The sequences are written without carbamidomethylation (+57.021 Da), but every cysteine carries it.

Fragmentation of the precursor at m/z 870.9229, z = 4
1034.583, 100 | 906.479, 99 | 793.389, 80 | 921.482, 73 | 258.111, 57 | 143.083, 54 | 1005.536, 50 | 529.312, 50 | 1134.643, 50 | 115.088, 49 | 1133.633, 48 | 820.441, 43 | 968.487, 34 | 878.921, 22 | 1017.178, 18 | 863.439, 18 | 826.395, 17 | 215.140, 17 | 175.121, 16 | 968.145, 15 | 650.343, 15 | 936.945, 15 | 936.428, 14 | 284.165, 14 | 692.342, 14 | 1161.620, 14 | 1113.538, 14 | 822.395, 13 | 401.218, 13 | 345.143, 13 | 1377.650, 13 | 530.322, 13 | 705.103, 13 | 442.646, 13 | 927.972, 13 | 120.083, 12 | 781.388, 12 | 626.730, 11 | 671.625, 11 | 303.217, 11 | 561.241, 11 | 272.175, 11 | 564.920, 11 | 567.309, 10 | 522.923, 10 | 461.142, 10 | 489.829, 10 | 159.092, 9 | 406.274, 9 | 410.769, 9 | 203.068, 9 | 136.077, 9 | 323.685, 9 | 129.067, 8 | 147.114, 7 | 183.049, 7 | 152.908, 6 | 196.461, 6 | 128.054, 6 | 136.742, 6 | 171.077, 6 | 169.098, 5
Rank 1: AADSSFWEIADHGQIDSM[+15.9949]EQLVLTYQPERK 0.90
Formula: C152H230N40O52S; Mass error: +9.2 ppm; Share of listed intensity explained: 52%; Order not fixed by the main ion series: W7-L21, Y25-Q26, P27-E28
Interpreted peaks: 115.09 is a(2), 120.08 is imm(F), 136.08 is imm(Y), 143.08 is b(2), 147.11 is y(1), 159.09 is imm(W), 203.07 is int. DS, 215.14 is int. LT, 258.11 is b(3), 303.22 is y(2), 345.14 is b(4), 529.31 is y(4), 561.24 is b(6)-H2O, 820.44 is y(6), 921.48 is y(7), 968.15 is y(24)+++, 968.49 is y(24)+++ isotope, 1017.18 is y(25)+++, 1034.58 is y(8), 1113.54 is y(28)+++, 1133.63 is y(9), 1134.64 is y(9) isotope

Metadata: The sample originates from Homo sapiens. Protein digestion was performed with trypsin. Fragmentation was done with HCD.